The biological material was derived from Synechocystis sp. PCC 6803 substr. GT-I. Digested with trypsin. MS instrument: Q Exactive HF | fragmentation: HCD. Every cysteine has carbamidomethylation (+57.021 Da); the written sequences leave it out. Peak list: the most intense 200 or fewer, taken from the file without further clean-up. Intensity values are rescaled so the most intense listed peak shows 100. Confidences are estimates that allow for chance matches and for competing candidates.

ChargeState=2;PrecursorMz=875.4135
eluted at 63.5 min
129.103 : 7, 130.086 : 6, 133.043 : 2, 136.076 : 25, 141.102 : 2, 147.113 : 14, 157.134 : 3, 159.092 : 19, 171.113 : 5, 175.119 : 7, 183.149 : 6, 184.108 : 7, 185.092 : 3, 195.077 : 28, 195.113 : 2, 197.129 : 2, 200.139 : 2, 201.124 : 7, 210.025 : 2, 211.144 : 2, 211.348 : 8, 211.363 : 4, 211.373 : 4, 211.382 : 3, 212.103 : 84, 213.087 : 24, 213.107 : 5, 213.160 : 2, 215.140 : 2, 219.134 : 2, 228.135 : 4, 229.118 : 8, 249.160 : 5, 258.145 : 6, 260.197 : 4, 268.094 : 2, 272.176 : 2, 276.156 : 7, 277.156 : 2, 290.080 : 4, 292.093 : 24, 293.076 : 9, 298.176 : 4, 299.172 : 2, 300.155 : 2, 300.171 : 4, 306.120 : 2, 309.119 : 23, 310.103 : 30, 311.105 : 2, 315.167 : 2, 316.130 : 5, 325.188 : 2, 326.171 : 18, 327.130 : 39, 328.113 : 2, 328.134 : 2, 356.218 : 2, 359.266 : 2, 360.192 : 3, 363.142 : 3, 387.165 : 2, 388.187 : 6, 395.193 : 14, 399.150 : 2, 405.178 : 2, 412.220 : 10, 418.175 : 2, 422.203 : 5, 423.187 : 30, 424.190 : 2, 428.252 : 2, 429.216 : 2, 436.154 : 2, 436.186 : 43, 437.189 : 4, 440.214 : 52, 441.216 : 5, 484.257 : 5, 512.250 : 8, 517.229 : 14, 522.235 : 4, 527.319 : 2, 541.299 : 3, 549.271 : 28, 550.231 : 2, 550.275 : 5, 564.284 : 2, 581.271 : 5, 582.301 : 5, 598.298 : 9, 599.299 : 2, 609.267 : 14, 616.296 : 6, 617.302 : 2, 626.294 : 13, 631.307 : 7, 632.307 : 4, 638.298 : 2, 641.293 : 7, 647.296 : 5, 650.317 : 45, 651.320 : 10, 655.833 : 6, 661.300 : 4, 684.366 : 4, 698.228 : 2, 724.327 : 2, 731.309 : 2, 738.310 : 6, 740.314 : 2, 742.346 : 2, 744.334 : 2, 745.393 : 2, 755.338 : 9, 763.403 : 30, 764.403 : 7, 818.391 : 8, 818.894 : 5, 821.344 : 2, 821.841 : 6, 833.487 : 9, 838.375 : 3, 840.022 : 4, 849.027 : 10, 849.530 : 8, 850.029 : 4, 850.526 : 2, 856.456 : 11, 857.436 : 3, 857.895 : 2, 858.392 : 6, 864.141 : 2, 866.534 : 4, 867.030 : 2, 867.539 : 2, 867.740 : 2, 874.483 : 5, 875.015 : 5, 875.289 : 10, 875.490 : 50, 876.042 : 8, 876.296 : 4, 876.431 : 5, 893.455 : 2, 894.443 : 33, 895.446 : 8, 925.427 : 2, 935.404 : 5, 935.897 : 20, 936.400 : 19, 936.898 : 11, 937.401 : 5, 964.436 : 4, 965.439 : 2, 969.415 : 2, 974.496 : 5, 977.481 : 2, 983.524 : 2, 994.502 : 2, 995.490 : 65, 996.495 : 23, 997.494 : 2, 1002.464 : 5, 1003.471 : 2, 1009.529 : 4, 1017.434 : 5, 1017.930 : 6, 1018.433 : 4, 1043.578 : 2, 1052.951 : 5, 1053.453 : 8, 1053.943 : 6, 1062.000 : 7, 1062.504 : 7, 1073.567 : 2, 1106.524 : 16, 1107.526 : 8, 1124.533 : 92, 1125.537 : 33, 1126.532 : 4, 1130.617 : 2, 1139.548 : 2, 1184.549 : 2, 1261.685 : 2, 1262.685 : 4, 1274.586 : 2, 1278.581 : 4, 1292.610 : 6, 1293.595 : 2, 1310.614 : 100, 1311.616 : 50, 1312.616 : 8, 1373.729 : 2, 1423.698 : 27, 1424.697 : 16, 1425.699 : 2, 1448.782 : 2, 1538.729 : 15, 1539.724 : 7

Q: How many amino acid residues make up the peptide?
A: Its length is 14 residues.

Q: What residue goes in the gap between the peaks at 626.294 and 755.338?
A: The spacing comes out at 129.044. That corresponds to glutamate (E), residue mass 129.043.

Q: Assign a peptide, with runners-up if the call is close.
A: NPDLWETMLTLCEK - confident

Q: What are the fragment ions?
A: [(129.103, "y1-H2O"), (130.086, "y1-NH3"), (133.043, "Imm-C(cam)"), (147.113, "y1"), (159.092, "Imm-W"), (184.108, "a2"), (185.092, "internal PD-CO"), (195.077, "b2-NH3"), (197.129, "internal LT-H2O"), (201.124, "internal DL-CO"), (212.103, "b2"), (213.087, "internal PD"), (213.107, "b2 isotope"), (215.140, "internal LT"), (229.118, "internal DL"), (258.145, "y2-H2O"), (272.176, "internal LW-CO"), (276.156, "y2"), (290.080, "internal CE"), (300.171, "internal LW"), (309.119, "b3-H2O"), (310.103, "b3-NH3"), (311.105, "b3-NH3 isotope"), (316.130, "internal WE"), (326.171, "internal PDL"), (327.130, "b3"), (328.134, "b3 isotope"), (412.220, "a4"), (418.175, "y3-H2O"), (422.203, "b4-H2O"), (423.187, "b4-NH3"), (424.190, "b4-NH3 isotope"), (429.216, "internal LWE"), (436.186, "y3"), (437.189, "y3 isotope"), (440.214, "b4"), (441.216, "b4 isotope"), (512.250, "internal PDLW"), (549.271, "y4"), (550.275, "y4 isotope"), (598.298, "a5"), (599.299, "a5 isotope"), (609.267, "b5-NH3"), (626.294, "b5"), (641.293, "internal PDLWE"), (647.296, "y10-NH3++"), (650.317, "y5"), (651.320, "y5 isotope"), (738.310, "b6-NH3"), (742.346, "internal PDLWET"), (745.393, "y6-H2O"), (755.338, "b6"), (763.403, "y6"), (764.403, "y6 isotope"), (818.391, "y13++"), (818.894, "y13++ isotope"), (838.375, "b7-H2O"), (894.443, "y7"), (895.446, "y7 isotope"), (969.415, "b8-H2O"), (977.481, "y8-H2O"), (995.490, "y8"), (996.495, "y8 isotope"), (997.494, "y8 2nd isotope"), (1106.524, "y9-H2O"), (1107.526, "y9-H2O isotope"), (1124.533, "y9"), (1125.537, "y9 isotope"), (1126.532, "y9 2nd isotope"), (1292.610, "y10-H2O"), (1293.595, "y10-NH3"), (1310.614, "y10"), (1311.616, "y10 isotope"), (1312.616, "y10 2nd isotope"), (1423.698, "y11"), (1424.697, "y11 isotope"), (1425.699, "y11 2nd isotope"), (1538.729, "y12"), (1539.724, "y12 isotope")]

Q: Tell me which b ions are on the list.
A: b2, b3, b4, b5 and b6.

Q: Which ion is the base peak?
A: That peak, m/z 1310.614, is y10: the last 10 residues (WETMLTLCEK), charge 1+.

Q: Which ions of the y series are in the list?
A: y1, y2, y3, y4, y5, y6, y7, y8, y9, y10, y11, y12 and y13.